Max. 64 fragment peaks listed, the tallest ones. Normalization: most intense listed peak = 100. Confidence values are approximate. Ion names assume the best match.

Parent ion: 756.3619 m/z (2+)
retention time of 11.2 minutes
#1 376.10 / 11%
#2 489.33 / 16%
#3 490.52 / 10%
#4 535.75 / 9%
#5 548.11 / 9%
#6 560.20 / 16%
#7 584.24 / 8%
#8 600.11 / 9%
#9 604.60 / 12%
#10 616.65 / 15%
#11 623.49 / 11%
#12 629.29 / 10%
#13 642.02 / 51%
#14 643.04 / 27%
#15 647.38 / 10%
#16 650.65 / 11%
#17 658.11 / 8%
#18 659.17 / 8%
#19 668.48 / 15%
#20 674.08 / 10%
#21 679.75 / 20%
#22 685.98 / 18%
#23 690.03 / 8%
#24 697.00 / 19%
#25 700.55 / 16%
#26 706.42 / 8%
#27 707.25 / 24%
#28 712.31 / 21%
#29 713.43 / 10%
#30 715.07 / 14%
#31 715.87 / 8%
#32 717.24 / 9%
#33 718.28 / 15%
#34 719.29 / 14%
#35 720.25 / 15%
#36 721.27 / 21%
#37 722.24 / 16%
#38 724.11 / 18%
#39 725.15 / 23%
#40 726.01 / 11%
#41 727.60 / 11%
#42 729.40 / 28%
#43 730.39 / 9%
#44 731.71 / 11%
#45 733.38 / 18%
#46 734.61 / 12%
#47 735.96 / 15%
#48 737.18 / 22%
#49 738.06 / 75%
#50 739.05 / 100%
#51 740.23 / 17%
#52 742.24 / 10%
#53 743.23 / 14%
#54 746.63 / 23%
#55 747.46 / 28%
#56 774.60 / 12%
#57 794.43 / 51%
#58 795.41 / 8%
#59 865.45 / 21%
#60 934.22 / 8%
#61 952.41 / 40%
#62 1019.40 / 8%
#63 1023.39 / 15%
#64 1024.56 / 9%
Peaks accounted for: y6 = 707.25; y7 = 794.43; y8 = 865.45; y9 = 952.41; y10 = 1023.39; b3 = 376.10; b4 = 489.33; b5 = 560.20; b6 = 647.38; b7 = 718.28; y9-H2O = 934.22; y13-H2O++ = 690.03; b6-H2O = 629.29; prec-H2O++ = 747.46; y7 13C = 795.41; y10 13C = 1024.56
Best hit: DIFLASASC[Carbamidomethyl]DGTVR [0.99]
Mods: carbamidomethylation on C9
Mass error: +0.4 ppm
Intensity explained: 25%
Backbone bonds with an ion: 6 of 13
Protein's organism: Mus musculus
Observed mass: 1510.709 Da
Stretches of unproven order: D1-F3, C9-R14

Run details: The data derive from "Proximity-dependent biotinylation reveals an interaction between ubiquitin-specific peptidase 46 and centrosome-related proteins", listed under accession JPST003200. The sample material stems from Mus musculus. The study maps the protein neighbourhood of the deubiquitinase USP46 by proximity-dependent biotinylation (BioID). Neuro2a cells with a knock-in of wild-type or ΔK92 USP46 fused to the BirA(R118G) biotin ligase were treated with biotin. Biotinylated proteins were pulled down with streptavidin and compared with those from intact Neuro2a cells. Sample details: strain: Neuro2a; material: cells; treatment: biotin; extract: streptavidin pull-down, SDS-PAGE gel slice, in-gel trypsin digest; method: nanoLC C18, LTQ-Orbitrap Velos Pro, data-dependent CID. Protein cleavage by trypsin. Fragment tolerance: 0.5 m/z.